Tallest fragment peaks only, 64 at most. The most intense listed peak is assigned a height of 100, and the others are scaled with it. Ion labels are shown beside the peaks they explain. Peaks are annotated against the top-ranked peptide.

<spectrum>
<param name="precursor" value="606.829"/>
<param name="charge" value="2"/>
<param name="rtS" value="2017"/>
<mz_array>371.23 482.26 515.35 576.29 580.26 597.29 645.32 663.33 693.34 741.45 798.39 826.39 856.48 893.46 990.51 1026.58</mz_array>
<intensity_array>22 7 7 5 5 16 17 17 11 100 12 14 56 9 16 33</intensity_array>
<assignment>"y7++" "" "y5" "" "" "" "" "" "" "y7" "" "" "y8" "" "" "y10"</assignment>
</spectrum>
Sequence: GEGLDPEAIALK
How sure: 90%
Close rivals: n/a
Modifications: none
Chemical formula: C53H89N13O19
Calculated monoisotopic mass: 1211.6398 Da
Share of listed intensity explained: 63%

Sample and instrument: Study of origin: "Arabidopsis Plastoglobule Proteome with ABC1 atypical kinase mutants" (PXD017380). The sample was sourced from Arabidopsis thaliana. Recorded for this sample: strain: Col-0; time: 2.5 weeks growth; medium: soil, 16 hour photoperiod. The protein sample was treated with trypsin for digestion. These spectra were measured on Q Exactive.